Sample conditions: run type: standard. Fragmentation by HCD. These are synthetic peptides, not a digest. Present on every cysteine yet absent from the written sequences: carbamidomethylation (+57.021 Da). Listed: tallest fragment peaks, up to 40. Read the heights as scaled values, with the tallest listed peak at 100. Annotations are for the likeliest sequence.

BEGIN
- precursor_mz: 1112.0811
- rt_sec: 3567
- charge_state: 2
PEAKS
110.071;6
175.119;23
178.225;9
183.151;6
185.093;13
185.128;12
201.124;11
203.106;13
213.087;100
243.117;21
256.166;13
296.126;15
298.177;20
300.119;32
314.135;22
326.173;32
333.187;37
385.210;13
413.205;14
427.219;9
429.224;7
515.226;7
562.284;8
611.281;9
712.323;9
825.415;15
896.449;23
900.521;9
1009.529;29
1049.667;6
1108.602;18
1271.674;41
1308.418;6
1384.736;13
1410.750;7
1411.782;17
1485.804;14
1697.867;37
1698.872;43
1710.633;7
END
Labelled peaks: 213.087 internal-PD | 1698.872 y15 isotope | 1271.674 y11 | 1697.867 y15 | 333.187 y3 | 326.173 internal-PDL | 300.119 internal-SPD | 1009.529 y9 | 175.119 y1 | 896.449 y8 | 314.135 internal-PDT | 298.177 b3 | 1108.602 y10 | 296.126 internal-PDT-H2O | 825.415 y7 | 413.205 b4 | 1485.804 y13 | 1384.736 y12 | 185.093 internal-SP | 385.210 a4 | 185.128 internal-LA | 201.124 b2 | 427.219 internal-LPDT | 611.281 y5 | 712.323 y6
Potential peptides:
#1 ISPDLPDTIYVLALTYDSAR (near certain)
PTMs: none; Chemical formula: C101H159N23O33; Monoisotopic mass: 2222.1471 Da; Mass error: +0.3 ppm; Share of listed intensity explained: 81%; Bond coverage: 15 of 19; Residues whose order the peaks leave open: I1-S2, P6-D7, Y16-D17, S18-A19